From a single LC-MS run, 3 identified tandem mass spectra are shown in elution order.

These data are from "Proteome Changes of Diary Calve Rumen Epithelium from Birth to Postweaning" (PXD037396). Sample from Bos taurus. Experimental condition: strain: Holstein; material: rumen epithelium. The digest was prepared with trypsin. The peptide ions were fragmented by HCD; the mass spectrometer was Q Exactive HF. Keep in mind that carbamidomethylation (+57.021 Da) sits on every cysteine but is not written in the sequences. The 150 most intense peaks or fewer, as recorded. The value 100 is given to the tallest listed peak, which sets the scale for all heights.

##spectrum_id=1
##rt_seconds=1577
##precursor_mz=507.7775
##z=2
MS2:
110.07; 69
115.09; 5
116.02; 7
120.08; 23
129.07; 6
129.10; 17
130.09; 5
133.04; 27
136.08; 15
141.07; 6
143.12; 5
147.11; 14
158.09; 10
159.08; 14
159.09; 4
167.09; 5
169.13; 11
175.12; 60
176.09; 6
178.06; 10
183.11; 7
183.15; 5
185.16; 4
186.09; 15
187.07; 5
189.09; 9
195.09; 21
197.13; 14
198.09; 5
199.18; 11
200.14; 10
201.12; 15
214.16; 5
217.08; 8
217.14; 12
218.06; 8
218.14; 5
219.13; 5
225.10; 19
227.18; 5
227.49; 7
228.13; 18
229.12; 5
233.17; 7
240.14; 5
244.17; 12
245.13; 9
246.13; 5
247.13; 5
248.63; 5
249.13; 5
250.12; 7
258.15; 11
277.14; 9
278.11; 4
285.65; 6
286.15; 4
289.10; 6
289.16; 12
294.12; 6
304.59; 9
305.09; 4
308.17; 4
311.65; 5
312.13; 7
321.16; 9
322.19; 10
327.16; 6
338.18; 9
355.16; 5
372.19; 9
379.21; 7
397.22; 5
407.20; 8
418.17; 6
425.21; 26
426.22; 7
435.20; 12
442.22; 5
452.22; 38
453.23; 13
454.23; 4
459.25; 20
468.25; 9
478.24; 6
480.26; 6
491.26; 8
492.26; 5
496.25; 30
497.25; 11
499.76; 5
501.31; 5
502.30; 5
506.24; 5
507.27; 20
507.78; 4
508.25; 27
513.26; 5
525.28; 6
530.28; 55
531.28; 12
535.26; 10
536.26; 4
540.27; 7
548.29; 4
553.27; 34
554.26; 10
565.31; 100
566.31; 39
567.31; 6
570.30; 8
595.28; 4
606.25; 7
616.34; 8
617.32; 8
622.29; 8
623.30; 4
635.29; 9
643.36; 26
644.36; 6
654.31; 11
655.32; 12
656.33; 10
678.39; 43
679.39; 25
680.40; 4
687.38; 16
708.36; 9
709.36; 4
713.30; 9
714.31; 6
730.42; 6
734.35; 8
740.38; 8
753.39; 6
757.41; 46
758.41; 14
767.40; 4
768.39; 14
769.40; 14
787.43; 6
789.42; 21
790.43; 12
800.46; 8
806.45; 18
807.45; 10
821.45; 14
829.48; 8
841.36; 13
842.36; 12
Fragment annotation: {"175.12": "y_1 +R", "322.19": "y_2 +F", "459.25": "y_3 +H", "530.28": "y_4 +A", "643.36": "y_5 +I", "757.41": "y_6 +N", "379.21": "y_6²⁺", "258.15": "b_3 +SGL", "372.19": "b_4 +N", "158.09": "y_1-NH3", "442.22": "y_3-NH3", "513.26": "y_4-NH3", "740.38": "y_6-NH3", "240.14": "b_3-H2O", "355.16": "b_4-NH3", "468.25": "b_5-NH3", "338.18": "b_7-H2O²⁺", "507.78": "parent²⁺", "110.07": "imm(H)", "120.08": "imm(F)", "531.28": "y_4 M+1", "644.36": "y_5 M+1", "758.41": "y_6 M+1"}
Sequence: SGLNIAHFR (confidence 99%)
Precursor mass error: -0.2 ppm
Taxon: Bos taurus
Observed mass: 1013.540 Da

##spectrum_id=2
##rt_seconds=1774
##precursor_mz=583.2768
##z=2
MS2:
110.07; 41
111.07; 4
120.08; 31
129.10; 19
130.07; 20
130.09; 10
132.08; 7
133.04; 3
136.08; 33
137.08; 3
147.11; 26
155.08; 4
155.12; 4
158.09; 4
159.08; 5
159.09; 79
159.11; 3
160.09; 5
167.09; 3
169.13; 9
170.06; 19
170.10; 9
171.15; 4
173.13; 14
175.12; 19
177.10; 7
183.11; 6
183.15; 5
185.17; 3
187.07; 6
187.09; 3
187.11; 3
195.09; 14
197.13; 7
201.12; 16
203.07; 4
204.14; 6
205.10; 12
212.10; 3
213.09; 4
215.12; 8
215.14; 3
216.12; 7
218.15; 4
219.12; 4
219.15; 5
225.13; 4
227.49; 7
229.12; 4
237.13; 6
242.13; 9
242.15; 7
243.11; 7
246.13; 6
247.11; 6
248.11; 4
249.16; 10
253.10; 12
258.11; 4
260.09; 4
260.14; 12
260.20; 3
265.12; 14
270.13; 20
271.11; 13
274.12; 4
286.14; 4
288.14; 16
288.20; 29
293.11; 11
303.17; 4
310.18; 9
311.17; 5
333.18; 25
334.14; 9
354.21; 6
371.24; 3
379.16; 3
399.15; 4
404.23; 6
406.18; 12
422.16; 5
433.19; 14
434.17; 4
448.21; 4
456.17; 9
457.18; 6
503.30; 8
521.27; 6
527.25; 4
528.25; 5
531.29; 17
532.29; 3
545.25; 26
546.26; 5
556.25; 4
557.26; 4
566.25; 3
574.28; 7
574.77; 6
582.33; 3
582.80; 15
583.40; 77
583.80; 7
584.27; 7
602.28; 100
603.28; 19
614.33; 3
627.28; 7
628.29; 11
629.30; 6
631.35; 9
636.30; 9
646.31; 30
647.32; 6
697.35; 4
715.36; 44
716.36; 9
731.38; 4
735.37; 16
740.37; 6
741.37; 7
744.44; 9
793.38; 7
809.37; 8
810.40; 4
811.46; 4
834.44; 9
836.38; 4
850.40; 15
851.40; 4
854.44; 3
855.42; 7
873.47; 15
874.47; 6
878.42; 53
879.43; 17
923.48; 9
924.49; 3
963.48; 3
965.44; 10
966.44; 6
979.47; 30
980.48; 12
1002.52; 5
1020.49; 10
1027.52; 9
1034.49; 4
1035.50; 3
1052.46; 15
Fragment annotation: {"147.11": "y_1 +K", "333.18": "y_3 +GE", "448.21": "y_4 +D", "545.25": "y_5 +P", "602.28": "y_6 +G", "715.36": "y_7 +I", "878.42": "y_8 +Y", "979.47": "y_9 +T", "288.14": "b_2 +WT", "129.10": "y_1-H2O", "130.09": "y_1-NH3", "527.25": "y_5-H2O", "697.35": "y_7-H2O", "270.13": "b_2-H2O", "433.19": "b_3-H2O", "260.14": "a_2", "399.15": "internal PDGE", "136.08": "imm(Y)", "159.09": "imm(W)", "137.08": "imm(Y) M+1", "160.09": "imm(W) M+1", "546.26": "y_5 M+1", "603.28": "y_6 M+1", "716.36": "y_7 M+1", "879.43": "y_8 M+1", "980.48": "y_9 M+1"}
Sequence: WTYIGPDGEK (confidence 99%)
Precursor mass error: -5.2 ppm
Taxon: Bos taurus
Observed mass: 1164.539 Da
Apparently also in the isolation window: YEELQVTAGR, charge 2, m/z 583.30; its peaks: y_1 175.12, b_2 293.11, y_6 631.35, y_7 744.44, y_8 873.47, y_9 1002.52

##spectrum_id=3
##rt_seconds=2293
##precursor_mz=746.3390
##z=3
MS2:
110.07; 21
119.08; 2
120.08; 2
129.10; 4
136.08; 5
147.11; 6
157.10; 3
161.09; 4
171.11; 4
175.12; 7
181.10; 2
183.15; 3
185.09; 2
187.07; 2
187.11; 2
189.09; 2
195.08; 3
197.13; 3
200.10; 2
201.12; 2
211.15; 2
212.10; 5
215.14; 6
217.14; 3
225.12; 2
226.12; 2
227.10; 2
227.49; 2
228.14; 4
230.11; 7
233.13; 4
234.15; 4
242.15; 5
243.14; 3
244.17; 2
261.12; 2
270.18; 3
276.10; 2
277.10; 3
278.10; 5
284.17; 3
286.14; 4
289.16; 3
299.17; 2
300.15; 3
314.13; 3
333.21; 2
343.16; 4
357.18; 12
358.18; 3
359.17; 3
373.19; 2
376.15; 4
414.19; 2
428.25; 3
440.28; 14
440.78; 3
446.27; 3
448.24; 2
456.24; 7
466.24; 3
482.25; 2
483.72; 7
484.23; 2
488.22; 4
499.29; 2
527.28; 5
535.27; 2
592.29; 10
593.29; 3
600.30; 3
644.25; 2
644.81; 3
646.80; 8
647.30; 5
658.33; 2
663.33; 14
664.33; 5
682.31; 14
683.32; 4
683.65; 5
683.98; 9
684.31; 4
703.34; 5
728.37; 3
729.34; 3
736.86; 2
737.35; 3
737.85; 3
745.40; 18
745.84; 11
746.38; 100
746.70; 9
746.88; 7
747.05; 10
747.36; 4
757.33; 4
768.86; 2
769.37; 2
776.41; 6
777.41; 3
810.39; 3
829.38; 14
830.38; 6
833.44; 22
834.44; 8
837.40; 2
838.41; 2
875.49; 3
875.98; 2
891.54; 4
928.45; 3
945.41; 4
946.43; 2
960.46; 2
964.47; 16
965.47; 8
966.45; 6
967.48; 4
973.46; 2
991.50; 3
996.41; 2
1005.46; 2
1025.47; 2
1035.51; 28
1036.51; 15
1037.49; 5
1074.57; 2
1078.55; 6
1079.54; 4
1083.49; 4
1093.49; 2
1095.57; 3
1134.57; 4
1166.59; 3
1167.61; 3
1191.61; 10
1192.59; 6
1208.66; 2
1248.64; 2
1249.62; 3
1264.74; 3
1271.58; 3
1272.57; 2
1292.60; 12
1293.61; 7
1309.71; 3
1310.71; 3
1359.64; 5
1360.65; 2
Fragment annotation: {"175.12": "y_1 +R", "466.24": "y_4 +YAG", "682.31": "y_6 +SE", "829.38": "y_7 +F", "966.45": "y_8 +H", "483.72": "y_8²⁺", "1037.49": "y_9 +A", "1292.60": "y_12 +PSA", "646.80": "y_12²⁺", "703.34": "y_13²⁺ +L", "768.86": "y_14²⁺ +M", "837.40": "y_15²⁺ +H", "683.65": "y_18³⁺ +PYD", "189.09": "b_2 +TS", "286.14": "b_3 +P", "945.41": "b_8", "1271.58": "b_12", "161.09": "a_2", "212.10": "internal SAA-H2O", "230.11": "internal SAA", "376.15": "internal PYD", "644.25": "internal PYDHM", "757.33": "internal PYDHML", "110.07": "imm(H)", "120.08": "imm(F)", "136.08": "imm(Y)", "484.23": "y_8²⁺ M+1", "647.30": "y_12²⁺ M+1", "683.32": "y_6 M+1", "683.98": "y_18³⁺ M+1", "684.31": "y_18³⁺ M+2", "769.37": "y_14²⁺ M+1", "830.38": "y_7 M+1", "1293.61": "y_12 M+1"}
Sequence: TSPYDHMLPSAAHFSEYAGR (confidence 99%)
Precursor mass error: -2.5 ppm
Taxon: Bos taurus
Observed mass: 2235.995 Da
Apparently also in the isolation window: ADIGVAMGIAGSDVSK, charge 2, m/z 745.88; its peaks: y_1 147.11, b_2 187.07, y_2 234.15, b_3 300.15, y_3 333.21, b_4 357.18, y_4 448.24, b_5 456.24, b_6 527.28, y_6 592.29, b_7 658.33, y_7 663.33, y_8 776.41, y_9 833.44, y_10 964.47, y_11 1035.51, y_13 1191.61